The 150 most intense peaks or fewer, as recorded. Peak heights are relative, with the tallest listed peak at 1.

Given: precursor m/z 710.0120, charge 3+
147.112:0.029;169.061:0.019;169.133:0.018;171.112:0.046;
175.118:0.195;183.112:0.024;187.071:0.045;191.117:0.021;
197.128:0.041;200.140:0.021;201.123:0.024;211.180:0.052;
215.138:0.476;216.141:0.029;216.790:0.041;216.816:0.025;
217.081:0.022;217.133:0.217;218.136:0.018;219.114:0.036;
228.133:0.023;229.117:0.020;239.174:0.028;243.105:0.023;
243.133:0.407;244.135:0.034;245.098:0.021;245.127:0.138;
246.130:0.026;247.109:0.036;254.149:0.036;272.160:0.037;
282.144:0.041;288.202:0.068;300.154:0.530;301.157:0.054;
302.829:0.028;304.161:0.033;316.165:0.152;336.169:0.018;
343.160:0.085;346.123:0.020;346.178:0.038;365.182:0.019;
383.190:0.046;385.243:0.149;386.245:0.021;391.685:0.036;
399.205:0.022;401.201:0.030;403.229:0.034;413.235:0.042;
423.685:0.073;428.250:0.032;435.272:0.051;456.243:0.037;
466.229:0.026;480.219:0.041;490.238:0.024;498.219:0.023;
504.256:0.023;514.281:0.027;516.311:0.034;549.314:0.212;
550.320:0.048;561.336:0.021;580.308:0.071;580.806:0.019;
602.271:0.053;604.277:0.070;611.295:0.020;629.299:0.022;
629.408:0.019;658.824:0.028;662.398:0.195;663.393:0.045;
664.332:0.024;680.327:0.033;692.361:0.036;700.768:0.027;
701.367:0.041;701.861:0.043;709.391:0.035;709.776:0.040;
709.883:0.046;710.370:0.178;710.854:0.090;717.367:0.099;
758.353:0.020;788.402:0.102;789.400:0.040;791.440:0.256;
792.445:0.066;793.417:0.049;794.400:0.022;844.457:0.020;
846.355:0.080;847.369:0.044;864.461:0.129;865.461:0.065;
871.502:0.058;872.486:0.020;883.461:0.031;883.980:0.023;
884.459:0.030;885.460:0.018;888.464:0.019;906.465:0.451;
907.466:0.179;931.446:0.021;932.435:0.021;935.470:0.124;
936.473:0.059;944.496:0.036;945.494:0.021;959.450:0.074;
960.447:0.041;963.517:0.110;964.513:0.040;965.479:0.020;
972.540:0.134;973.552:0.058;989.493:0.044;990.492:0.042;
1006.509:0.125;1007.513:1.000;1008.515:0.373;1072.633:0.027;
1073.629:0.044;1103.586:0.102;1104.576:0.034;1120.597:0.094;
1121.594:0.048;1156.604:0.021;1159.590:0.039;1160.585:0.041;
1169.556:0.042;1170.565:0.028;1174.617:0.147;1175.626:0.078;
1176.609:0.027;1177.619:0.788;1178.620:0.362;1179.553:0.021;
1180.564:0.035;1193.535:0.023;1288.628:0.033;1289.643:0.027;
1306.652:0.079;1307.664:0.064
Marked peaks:
ion	m/z
y1 +R	175.118
y2 +E	304.161
y3 +W	490.238
y4 +N	604.277
y5 +L	717.367
y6 +A	788.402
y7 +F	935.470
y8 +A	1006.509
y9 +Y	1169.556
b2 +MI	245.127
b5 +HGY	602.271
b7 +PM[+15.9949]	846.355
b7++	423.685
b8 +I	959.450
b8++	480.219
b10 +YA	1193.535
y8-NH3	989.493
a2	217.133
a8	931.446
a2 13C	218.136
b2 13C	246.130
y6 13C	789.400
y7 13C	936.473
b8 13C	960.447
y8-NH3 13C	990.492
y9 13C	1170.565
Possible peptides: {"MIHGYPM[+15.9949]IYAFALNWER": "99%"}
Modified residues: oxidation on M7 | Chemical formula: C100H142N24O24S2 | Calculated mass: 2127.0070 Da | Error: +3.4 ppm | Explained intensity: 15% | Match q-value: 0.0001 | From protein: Sulfotransferase 1B1 (Sult1b1, Q9QWG7) | Position in protein: 14-30 | Protein's organism: Mus musculus | Order taken from the database: M1-I2, H3-Y5, P6-M7
Probable second peptide in the scan: LEGLTDEINFLR/2 at m/z 710.38, with b2 243.133, y2 288.202, b3 300.154, b4 413.235, y3 435.272, b5 514.281, y4 549.314, y5 662.398, b7 758.353, y6 791.440, y7 906.465, y8 1007.513, y9 1120.597, y10 1177.619, y11 1306.652

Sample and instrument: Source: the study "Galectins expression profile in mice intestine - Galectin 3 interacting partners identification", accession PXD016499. Biological source: Mus musculus. The study asks whether glycolipid- and galectin-driven (GL-Lect) endocytosis operates in mouse intestinal enterocytes. Galectins in jejunum enterocyte lysates were enriched with lactose beads and identified by MS. His-tagged galectin-3 bound to jejunum (versus PBS alone) was pulled down with Ni-NTA to identify its binding partners. The proteins had been digested by trypsin. Frag. method: HCD.